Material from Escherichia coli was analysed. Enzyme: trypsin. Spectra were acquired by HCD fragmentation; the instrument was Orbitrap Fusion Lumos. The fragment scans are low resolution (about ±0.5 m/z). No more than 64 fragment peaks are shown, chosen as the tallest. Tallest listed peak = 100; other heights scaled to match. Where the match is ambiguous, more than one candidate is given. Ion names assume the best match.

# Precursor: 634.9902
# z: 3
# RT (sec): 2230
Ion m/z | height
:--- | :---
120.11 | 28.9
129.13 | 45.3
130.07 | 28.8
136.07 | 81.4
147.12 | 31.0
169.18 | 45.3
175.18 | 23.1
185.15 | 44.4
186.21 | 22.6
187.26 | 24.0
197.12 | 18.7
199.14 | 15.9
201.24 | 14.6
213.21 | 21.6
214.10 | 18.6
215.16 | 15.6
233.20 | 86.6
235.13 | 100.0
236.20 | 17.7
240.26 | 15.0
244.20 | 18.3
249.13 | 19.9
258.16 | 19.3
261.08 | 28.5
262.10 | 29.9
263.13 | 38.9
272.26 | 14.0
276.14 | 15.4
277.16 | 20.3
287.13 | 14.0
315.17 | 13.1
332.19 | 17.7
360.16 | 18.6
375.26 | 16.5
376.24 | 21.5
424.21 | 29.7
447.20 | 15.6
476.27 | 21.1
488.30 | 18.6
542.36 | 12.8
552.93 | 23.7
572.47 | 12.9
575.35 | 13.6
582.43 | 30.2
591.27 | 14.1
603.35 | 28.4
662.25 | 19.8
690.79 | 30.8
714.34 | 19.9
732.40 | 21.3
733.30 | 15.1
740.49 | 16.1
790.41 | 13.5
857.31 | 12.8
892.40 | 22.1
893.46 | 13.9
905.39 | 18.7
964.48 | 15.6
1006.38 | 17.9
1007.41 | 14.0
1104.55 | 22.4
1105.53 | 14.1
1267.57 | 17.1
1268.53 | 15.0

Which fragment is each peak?
120.11 a1
129.13 y1-H2O
136.07 imm Y
147.12 y1
233.20 a2
258.16 y2-H2O
261.08 b2
276.14 y2
424.21 b3
476.27 y4
552.93 y10++
591.27 y5
662.25 y6
690.79 y12++
714.34 b12++
740.49 y13++
790.41 y7
905.39 y8
1104.55 y10
1105.53 y10 isotope
1267.57 y11
1268.53 y11 isotope

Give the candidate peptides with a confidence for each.
1. M(ox)LYVIYAQDKADSLEK | 99%

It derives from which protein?
Protein YciI (yciI, P0AB55), residues 1 to 16.

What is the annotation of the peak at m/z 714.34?
m/z 714.34 is labelled b12++, which refers to the first 12 residues (MLYVIYAQDKAD), charge 2+.

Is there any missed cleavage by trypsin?
1, namely after K10.

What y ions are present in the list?
y1, y2, y4, y5, y6, y7, y8, y10, y11, y12 and y13.